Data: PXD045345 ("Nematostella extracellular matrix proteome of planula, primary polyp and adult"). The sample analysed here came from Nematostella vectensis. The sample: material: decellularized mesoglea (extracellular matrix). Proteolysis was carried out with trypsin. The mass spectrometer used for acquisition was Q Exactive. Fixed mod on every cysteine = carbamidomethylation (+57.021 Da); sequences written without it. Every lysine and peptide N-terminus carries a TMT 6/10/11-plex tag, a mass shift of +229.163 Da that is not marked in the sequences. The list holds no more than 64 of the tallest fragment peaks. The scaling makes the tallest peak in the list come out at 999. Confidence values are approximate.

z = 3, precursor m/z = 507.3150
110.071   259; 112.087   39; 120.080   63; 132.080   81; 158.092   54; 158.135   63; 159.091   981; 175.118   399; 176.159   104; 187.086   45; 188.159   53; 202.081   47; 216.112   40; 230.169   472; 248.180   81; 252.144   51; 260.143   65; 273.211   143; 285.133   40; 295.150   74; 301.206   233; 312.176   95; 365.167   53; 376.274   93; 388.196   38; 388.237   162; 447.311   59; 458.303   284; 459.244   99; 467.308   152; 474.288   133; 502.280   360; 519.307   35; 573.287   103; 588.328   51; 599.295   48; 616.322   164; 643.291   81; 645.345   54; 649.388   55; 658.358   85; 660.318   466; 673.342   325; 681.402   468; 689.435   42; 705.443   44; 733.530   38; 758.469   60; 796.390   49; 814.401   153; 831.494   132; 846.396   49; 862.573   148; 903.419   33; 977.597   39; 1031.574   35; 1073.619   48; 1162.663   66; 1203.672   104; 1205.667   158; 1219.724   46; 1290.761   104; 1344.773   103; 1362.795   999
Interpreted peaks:
y1: 376.27
y2: 733.53
y3: 862.57
y4: 977.60
y6: 1219.72
b1: 301.21
b4: 658.36
a1: 273.21
tag ion: 230.17
Proposed peptide: ALEDEKK
Assignment confidence: probable, 90%
Formula: C59[13C]12H121N12[15N]3O20
Theoretical neutral mass: 1518.9226 Da
Intensity explained: 14%
Stretches of unproven order: L2-E3